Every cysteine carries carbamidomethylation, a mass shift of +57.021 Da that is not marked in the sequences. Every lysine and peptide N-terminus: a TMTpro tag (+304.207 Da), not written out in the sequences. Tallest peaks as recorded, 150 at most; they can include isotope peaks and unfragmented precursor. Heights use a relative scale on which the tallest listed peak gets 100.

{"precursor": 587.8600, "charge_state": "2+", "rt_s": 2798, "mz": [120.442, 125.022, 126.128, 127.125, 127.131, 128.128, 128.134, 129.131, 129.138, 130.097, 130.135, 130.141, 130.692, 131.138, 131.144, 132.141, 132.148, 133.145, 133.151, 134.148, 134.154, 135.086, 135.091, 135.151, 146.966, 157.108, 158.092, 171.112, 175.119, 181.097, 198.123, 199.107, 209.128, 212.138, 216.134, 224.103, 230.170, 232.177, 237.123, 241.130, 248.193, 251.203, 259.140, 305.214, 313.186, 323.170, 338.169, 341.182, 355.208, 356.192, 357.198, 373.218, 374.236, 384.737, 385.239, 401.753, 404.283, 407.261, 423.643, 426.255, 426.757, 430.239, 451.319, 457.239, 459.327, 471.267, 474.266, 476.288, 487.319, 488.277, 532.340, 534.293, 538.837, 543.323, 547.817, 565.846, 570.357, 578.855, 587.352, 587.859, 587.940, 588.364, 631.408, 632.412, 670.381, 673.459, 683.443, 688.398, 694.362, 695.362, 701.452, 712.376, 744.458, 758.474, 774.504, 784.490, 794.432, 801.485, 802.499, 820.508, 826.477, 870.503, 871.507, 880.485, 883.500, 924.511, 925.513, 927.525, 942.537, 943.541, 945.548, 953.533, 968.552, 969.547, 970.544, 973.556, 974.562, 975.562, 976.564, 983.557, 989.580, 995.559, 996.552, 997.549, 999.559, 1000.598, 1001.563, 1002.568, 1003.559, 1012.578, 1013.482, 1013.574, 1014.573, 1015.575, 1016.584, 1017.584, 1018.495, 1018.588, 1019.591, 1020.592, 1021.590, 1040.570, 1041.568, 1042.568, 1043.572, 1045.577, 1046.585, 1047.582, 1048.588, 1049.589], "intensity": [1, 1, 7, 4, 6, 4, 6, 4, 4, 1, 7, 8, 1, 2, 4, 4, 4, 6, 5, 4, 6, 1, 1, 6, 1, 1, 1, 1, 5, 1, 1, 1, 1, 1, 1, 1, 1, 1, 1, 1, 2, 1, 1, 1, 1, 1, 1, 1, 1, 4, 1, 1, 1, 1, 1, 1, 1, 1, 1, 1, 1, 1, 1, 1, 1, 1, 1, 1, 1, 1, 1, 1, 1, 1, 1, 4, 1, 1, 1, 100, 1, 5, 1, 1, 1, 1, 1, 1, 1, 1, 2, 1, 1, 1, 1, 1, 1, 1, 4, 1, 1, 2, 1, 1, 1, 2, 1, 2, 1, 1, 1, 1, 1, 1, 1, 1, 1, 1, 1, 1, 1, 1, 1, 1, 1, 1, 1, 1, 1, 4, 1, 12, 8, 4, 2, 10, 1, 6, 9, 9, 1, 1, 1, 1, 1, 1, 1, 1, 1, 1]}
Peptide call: S[Dehydrated]LTLTPTR
Certainty: 0.90
Close rivals: none in contention
Modifications: dehydration on S1
Intensity explained: 66%
Measured neutral mass: 1173.705 Da
Order taken from the database: T3-L4, P6-T7
Annotated peaks:
- y1 +R, 175.119
- y3 +PT, 373.218
- y4 +T, 474.266
- y6 +TL, 688.398
- y7 +L, 801.485
- b1 +S[Dehydrated], 374.236
- b2 +L, 487.319
- b4 +TL, 701.452
- b5 +T, 802.499
- b7 +PT, 1000.598
- y1-H2O, 157.108
- y1-NH3, 158.092
- y2-NH3, 259.140
- y3-H2O, 355.208
- y3-NH3, 356.192
- y4-NH3, 457.239
- y6-H2O, 670.381
- b3-H2O, 570.357
- b4-H2O, 683.443
- b5-H2O, 784.490
- a2, 459.327
- a4, 673.459
- a5, 774.504
- precursor-H2O²⁺, 578.855
- precursor²⁺, 587.859
- intact tag, 305.214
- tag reporter, 126.128
- tag reporter, 127.125
- tag reporter, 127.131
- tag reporter, 128.128
- tag reporter, 128.134
- tag reporter, 129.131
- tag reporter, 129.138
- tag reporter, 130.135
- tag reporter, 130.141
- tag reporter, 131.138
- tag reporter, 131.144
- tag reporter, 132.141
- tag reporter, 132.148
- tag reporter, 133.145
- tag reporter, 133.151
- tag reporter, 134.148
- tag reporter, 134.154
- tag reporter, 135.151
- y3-NH3+i, 357.198
- precursor²⁺+i, 588.364

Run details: Sampled organism(s): Homo sapiens. Recorded for this sample: run type: fraction series; extract: Fe-NTA phosphopeptide enrichment; fraction: 20. Proteolysis: trypsin. Instrument: Orbitrap Ascend (fragmentation by HCD).